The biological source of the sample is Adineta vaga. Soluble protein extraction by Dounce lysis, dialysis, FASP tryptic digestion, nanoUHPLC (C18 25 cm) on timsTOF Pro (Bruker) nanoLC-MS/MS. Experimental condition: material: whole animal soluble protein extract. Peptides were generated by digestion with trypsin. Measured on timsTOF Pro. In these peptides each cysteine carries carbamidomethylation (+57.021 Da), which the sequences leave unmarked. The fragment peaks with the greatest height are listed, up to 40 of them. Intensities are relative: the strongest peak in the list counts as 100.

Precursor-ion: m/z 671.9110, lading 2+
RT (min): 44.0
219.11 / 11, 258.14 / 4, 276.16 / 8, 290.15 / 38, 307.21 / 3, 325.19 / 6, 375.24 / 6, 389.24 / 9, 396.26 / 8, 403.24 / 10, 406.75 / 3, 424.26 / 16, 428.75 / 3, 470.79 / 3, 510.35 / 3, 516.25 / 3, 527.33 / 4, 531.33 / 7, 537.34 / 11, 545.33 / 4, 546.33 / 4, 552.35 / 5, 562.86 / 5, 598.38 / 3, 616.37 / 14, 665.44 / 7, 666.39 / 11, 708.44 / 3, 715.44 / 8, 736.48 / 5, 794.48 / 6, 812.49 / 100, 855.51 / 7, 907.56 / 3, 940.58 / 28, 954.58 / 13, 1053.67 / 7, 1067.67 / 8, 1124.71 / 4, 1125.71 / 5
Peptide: FAALKPVAGVIEK
Assignment confidence: high, 99%
Mods: none
Formula: C64H107N15O16
Theoretical neutral mass: 1341.8020 Da
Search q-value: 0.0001
Order taken from the database: E12-K13
Explained peaks:
ion	m/z
y2	276.16
y3	389.24
y5	545.33
y6	616.37
y7	715.44
y8	812.49
y8^2+	406.75
y9	940.58
y9^2+	470.79
y10	1053.67
y10^2+	527.33
y11	1124.71
y11^2+	562.86
y12^2+	598.38
b2	219.11
b3	290.15
b4	403.24
b5	531.33
b9	855.51
b10	954.58
b11	1067.67
y2-18	258.14
y8-18	794.48
a4	375.24
internal PVAG	325.19
internal KPVA	396.26
internal PVAGV	424.26
internal PVAGVI	537.34
y11 13C	1125.71